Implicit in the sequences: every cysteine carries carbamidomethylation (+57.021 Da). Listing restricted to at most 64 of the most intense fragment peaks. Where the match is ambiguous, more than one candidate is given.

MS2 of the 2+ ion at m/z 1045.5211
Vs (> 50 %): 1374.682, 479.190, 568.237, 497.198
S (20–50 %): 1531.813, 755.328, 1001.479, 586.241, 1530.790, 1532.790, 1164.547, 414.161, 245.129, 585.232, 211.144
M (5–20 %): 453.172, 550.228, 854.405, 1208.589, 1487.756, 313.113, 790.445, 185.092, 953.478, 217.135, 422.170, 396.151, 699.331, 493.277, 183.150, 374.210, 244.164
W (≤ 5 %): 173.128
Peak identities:
mz,ion
1374.682,y11
755.328,y6
1001.479,y8
586.241,b7-NH3
1164.547,y9
414.161,b5-NH3
245.129,a3
585.232,y4
211.144,int LP
854.405,y7
1487.756,y12
313.113,b4-NH3
422.170,y3
699.331,b8-NH3
183.150,int LP-CO
Match: QSGGTTALPLYFVGLYCDK
Certainty: high, 90%
Modifications: only the fixed ones | Monoisotopic mass: 2089.0190 Da | Mass error: +4.1 ppm | Matched intensity: 43% | Backbone bonds with an ion: 8 of 18 | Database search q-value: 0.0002 | From protein: Large ribosomal subunit protein mL44 (MRPL44, Q9H9J2) | Protein's organism: Homo sapiens | Stretches of unproven order: Q1-A7, P9-L10, G14-L15, C17-K19

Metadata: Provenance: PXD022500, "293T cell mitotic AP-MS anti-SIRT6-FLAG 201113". Sample: Homo sapiens. Sample conditions: strain: HEK293T; material: cells; treatment: paclitaxel (mitotic arrest); time: mitosis; medium: DMEM with 10% fetal bovine serum; extract: anti-FLAG immunoprecipitation, in-gel digest. The peptides result from digestion with trypsin. How were the spectra acquired? On Q Exactive HF, using HCD.